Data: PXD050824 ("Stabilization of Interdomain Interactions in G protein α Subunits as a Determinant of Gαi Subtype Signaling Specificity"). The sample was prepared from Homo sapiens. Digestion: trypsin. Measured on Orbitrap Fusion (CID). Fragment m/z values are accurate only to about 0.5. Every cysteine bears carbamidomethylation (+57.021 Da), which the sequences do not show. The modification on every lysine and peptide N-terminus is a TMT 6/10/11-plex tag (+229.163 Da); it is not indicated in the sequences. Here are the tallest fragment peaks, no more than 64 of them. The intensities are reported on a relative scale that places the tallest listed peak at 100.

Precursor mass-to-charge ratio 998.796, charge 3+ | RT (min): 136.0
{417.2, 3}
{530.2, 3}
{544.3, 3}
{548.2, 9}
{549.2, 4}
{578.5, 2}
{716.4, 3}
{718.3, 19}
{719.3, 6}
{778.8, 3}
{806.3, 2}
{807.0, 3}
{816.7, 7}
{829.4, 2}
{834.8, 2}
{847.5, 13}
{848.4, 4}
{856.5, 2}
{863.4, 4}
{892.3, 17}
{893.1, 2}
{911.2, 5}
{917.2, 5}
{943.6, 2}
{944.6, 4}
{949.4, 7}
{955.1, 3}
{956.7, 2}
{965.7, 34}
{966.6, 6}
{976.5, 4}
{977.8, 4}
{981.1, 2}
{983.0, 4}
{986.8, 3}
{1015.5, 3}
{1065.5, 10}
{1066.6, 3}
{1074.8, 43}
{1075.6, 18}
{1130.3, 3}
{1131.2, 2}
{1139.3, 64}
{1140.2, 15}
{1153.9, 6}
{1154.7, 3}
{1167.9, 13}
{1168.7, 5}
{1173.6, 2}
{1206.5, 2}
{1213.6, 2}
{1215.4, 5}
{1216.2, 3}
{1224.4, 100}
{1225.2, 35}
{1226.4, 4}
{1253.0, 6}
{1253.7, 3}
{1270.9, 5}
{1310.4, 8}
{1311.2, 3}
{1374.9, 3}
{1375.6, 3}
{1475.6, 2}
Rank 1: GIGSPSTDASASDVHGNFAFEGIGDEDL (confidence 99%)
Modifications: only the fixed ones
Monoisotopic mass: 2993.3729 Da
Matched intensity: 64%
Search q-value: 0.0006
Protein match: Sorting nexin-17 (SNX17, Q15036)
Taxon: Homo sapiens
Precursor neutral mass: 2993.366 Da
Order not shown by the fragments: G1-S4, P5-D8, S10-A11, S12-N17, A19-F20, G24-D25, D27-L28
Fragment ions: 1224.4 is b23++ | 1139.3 is b21++ | 1074.8 is b20++ | 965.7 is b18++ | 718.3 is y7 | 892.3 is b17++ | 1167.9 is b22++ | 847.5 is y8 | 1065.5 is y10 | 548.2 is y5 | 1310.4 is b25++ | 719.3 is y7 13C | 848.4 is y8 13C | 976.5 is y9-H2O | 944.6 is b8 | 549.2 is y5 13C | 1066.6 is y10 13C | 530.2 is y5-H2O | 1374.9 is b26++ | 544.3 is b4 | 1015.5 is b9 | 1173.6 is b11